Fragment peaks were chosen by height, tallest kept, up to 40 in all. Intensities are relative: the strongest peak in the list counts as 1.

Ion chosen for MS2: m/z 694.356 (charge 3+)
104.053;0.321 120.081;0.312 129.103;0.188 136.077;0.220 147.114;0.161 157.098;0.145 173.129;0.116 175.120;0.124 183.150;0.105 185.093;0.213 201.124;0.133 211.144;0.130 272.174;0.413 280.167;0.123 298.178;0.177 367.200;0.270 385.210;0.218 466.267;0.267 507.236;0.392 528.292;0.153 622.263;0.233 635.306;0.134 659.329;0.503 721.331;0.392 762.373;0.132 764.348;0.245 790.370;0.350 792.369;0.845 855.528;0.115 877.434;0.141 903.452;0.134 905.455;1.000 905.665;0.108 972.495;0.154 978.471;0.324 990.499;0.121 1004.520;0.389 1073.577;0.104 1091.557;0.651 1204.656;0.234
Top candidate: RGISNMMLSLTIENSEGTK
Reliability: 0.99
Modified residues: none; Theoretical neutral mass: 2080.0293 Da; Bond coverage: 10 of 18; Protein match: Proline dehydrogenase, mitochondrial (PUT1, P09368); Taxon: Saccharomyces cerevisiae; Measured neutral mass: 2080.046 Da; Stretches of unproven order: R1-N5, N14-T18
Fragment ions: 104.053 -> M immonium | 129.103 -> y1-H2O | 147.114 -> y1 | 528.292 -> b5 | 635.306 -> y6 | 659.329 -> b6 | 764.348 -> y7 | 790.370 -> b7 | 877.434 -> y8 | 903.452 -> b8 | 972.495 -> b9-H2O | 978.471 -> y9 | 990.499 -> b9 | 1091.557 -> y10
Likely also present: SPLSVLAVDGGMSR (2+, m/z 694.87): 175.120 -> y1 | 185.093 -> b2 | 298.178 -> b3 | 385.210 -> b4 | 507.236 -> y5 | 622.263 -> y6 | 721.331 -> y7 | 792.369 -> y8 | 905.455 -> y9 | 1004.520 -> y10

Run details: Biological source: Saccharomyces cerevisiae. Conditions of this sample: material: mitochondria; genotype: wild type; method: Orbitrap Exploris 480, DDA positive mode. Protease: trypsin. Fragmented using HCD.